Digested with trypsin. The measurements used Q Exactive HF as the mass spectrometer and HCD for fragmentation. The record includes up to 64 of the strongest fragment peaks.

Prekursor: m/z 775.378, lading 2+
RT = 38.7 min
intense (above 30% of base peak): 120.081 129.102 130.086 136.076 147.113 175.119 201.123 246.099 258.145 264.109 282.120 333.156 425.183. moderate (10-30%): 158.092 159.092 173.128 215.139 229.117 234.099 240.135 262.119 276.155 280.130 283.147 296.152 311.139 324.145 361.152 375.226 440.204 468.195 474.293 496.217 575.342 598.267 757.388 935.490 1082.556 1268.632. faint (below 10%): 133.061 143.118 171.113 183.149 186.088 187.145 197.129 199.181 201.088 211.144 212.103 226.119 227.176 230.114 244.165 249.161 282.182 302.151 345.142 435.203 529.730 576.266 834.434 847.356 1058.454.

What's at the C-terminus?
Lysine, symbol K.

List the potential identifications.
GSHWFTMQTVVEK - 99%

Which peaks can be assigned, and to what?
{"147.113": "y1", "276.155": "y2", "375.226": "y3", "474.293": "y4", "575.342": "y5", "834.434": "y7", "935.490": "y8", "1082.556": "y9", "1268.632": "y10", "282.120": "b3", "468.195": "b4", "847.356": "b7", "129.102": "y1-H2O", "130.086": "y1-NH3", "258.145": "y2-H2O", "264.109": "b3-H2O", "1058.454": "b9-H2O", "529.730": "b9-H2O^2+", "440.204": "a4", "361.152": "int TMQ", "435.203": "int WFT", "120.081": "imm F", "159.092": "imm W"}

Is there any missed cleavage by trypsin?
Missed cleavages: none.